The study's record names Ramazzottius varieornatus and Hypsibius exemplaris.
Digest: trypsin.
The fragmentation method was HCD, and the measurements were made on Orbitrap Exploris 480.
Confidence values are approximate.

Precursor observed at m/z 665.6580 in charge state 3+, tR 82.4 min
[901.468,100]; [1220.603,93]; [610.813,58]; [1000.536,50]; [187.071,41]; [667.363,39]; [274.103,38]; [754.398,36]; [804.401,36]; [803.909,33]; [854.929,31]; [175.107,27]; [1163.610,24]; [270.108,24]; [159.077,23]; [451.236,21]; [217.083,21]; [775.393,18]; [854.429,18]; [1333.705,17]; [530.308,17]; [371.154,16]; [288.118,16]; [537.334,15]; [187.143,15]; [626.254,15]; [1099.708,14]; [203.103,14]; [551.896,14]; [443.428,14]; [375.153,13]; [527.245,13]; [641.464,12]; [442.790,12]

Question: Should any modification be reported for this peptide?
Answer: Negative.

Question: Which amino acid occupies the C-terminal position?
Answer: Arginine, symbol R.

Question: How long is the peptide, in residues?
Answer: Number of residues: 18.

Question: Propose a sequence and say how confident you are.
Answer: ADTTGDTIGYVFSHQNLR
Match confidence: 0.99

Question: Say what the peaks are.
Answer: y4 = 530.308, y5 = 667.363, y6 = 754.398, y7 = 901.468, y7 2+ = 451.236, y8 = 1000.536, y9 = 1163.610, y10 2+ = 610.813, y11 = 1333.705, y13 2+ = 775.393, y14 2+ = 803.909, y15 2+ = 854.429, b2 = 187.071, b3 = 288.118, b3-H2O = 270.108, b4-H2O = 371.154, a2 = 159.077, TT-CO internal = 175.107, TT internal = 203.103, DT internal = 217.083, TGD internal = 274.103, DTTG internal = 375.153, y15 2+ isotope = 854.929

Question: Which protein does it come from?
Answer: Medium-chain acyl-CoA ligase ACSF2, mitochondrial (RvY_13510-1, A0A1D1VPY5, Ramazzottius varieornatus), residues 62 to 79.